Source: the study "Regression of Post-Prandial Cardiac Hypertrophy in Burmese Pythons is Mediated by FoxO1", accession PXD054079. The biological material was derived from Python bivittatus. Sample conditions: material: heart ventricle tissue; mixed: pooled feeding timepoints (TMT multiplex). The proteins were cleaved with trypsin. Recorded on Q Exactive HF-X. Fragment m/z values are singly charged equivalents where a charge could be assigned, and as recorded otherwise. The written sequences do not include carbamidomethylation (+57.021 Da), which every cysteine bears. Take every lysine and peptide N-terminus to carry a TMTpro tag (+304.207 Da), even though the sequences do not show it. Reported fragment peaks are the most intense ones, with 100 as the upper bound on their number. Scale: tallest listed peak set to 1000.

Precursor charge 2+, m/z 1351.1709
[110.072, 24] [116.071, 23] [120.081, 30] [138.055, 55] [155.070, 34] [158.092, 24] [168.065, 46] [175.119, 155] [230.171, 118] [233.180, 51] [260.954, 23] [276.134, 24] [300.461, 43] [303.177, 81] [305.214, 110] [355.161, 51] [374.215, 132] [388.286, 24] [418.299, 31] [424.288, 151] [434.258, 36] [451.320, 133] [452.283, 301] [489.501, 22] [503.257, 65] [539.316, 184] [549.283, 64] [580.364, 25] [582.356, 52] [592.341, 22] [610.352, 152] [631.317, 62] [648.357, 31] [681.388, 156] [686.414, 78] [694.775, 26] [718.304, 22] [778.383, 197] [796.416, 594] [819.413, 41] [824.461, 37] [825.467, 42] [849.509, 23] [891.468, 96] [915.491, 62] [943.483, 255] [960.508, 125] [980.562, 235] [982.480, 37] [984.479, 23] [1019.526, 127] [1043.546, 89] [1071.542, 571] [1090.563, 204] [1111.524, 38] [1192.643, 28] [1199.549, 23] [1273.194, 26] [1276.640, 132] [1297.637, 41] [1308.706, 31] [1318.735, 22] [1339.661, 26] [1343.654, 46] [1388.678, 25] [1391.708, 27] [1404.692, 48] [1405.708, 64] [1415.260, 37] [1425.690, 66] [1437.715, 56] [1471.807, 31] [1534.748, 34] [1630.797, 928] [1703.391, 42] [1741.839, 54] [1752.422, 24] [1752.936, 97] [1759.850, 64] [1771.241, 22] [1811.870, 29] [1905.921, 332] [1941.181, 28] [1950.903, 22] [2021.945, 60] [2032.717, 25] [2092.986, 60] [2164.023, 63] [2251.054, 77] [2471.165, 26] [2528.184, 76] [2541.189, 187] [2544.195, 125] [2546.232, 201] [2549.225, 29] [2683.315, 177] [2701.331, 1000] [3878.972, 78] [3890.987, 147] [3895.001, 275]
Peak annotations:
175.119	y1
303.177	y3
374.215	y4
503.257	y5
631.317	y6
778.383	y7
891.468	y8
1019.526	y9
1090.563	y10
1276.640	y11
1404.692	y12
1630.797	y14
1905.921	y16
452.283	b1
539.316	b2
610.352	b3
681.388	b4
796.416	b5
943.483	b6
1071.542	b7
1297.637	b9
1425.690	b10
158.092	y1-NH3
1741.839	y15-NH3
592.341	b3-H2O
424.288	a1
582.356	a3
915.491	a6
1043.546	a7
2701.331	precursor
276.134	int FQ
355.161	int QPE
120.081	immonium F
305.214	tag ion
1405.708	y12 iso1
Top hit: FSAADFQPEQWAQLFQEAGAR (very high, 99%)
Modified residues: only the fixed ones; Explained intensity: 63%; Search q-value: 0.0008; Taxon: Python bivittatus; Observed mass: 2700.327 Da; Order not fixed by the main ion series: P8-E9, G19-A20